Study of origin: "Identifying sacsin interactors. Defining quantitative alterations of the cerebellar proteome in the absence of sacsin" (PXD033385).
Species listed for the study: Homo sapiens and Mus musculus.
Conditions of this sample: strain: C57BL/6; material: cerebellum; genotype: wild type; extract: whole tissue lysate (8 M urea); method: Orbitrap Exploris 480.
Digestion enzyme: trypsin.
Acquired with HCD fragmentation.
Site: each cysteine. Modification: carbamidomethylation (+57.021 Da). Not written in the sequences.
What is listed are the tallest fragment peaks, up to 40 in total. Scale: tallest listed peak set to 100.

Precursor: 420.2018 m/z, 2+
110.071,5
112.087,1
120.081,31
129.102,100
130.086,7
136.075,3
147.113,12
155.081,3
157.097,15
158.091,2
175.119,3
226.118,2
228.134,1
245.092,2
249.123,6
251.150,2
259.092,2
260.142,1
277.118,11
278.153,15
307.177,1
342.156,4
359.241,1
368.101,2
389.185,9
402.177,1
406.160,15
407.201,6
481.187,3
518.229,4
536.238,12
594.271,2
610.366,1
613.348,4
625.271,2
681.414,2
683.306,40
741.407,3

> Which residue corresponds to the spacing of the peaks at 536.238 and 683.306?
Observed difference: 147.068. Matching residue: phenylalanine (F). Residue mass: 147.068.

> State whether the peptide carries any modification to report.
Negative.

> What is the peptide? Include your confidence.
GVFEEMK
Estimated confidence: 0.99

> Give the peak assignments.
120.081 = Imm-F, 129.102 = a2, 130.086 = y1-NH3, 147.113 = y1, 157.097 = b2, 249.123 = int. FE-CO, 259.092 = int. EE, 260.142 = y2-H2O, 277.118 = int. FE, 278.153 = y2, 342.156 = y5^2+, 389.185 = y3-H2O, 406.160 = int. FEE, 518.229 = y4-H2O, 536.238 = y4, 683.306 = y5